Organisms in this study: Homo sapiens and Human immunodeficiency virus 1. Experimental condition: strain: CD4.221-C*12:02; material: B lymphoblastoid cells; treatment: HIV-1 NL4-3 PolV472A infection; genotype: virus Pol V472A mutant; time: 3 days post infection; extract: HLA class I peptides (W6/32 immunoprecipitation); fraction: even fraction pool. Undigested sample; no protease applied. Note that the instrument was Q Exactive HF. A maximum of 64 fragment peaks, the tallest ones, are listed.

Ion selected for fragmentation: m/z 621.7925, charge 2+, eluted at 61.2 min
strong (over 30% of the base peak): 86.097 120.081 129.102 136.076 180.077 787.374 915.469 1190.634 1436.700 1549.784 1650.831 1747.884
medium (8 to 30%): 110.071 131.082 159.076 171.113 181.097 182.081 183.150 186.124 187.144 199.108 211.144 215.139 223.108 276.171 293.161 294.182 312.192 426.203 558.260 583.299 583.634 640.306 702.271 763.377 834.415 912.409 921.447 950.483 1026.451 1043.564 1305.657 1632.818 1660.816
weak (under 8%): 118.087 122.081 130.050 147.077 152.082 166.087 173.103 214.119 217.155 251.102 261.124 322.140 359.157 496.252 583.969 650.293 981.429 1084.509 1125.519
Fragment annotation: y1 +F 166.087, y3 +PY 426.203, y5 +SH 650.293, y6 +L 763.377, y7 +A 834.415, y8 +S 921.447, y9 +Y 1084.509, b2 +SA 159.076, b3 +Y 322.140, a2 131.082, Imm-L/I 86.097, Imm-H 110.071, Imm-F 120.081, Imm-Y 136.076
Peptide call: SAYSALSHPYF, confident, 99%
Modifications: none
Formula: C59H79N13O17
Precursor error: -1.0 ppm
Share of listed intensity explained: 26%
From protein: Cyclin-dependent kinase 6 (CDK6, Q00534)
Measured neutral mass: 1241.570 Da
Order not shown by the fragments: S1-A2, S7-H8, P9-Y10